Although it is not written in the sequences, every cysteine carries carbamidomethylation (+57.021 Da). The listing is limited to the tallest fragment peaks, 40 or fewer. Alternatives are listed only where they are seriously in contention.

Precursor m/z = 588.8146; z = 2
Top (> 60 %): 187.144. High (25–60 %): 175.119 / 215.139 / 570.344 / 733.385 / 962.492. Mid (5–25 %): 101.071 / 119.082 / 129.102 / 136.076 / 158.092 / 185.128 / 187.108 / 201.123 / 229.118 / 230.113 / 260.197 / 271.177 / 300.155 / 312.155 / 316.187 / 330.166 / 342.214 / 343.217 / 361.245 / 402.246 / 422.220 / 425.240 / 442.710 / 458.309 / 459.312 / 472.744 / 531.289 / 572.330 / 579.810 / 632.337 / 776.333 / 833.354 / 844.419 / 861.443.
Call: TLTQTTENLR (99%)
Mods: none | Formula: C48H85N15O19 | Calculated monoisotopic mass: 1175.6146 Da | Explained intensity: 65% | Bonds covered: 7 of 9 | Source protein: Desmoplakin (DSP, P15924) | Residues: 1415-1424 | Neutral mass: 1175.615 Da | Stretches of unproven order: T1-L2, N8-L9
Peaks accounted for: 175.119 (y1), 402.246 (y3), 531.289 (y4), 632.337 (y5), 733.385 (y6), 861.443 (y7), 962.492 (y8), 215.139 (b2), 316.187 (b3), 158.092 (y1-NH3), 271.177 (y2-NH3), 844.419 (y7-NH3), 422.220 (y7-H2O²⁺), 472.744 (y8-H2O²⁺), 187.144 (a2), 579.810 (p-H2O²⁺), 230.113 (internal TQ), 101.071 (imm(Q))

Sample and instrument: Source species: Homo sapiens. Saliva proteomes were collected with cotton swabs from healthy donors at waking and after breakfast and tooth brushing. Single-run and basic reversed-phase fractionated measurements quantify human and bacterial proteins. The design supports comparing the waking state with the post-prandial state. The sample: material: saliva; clinical group: healthy; fraction: 6. Precursor fragmentation: HCD.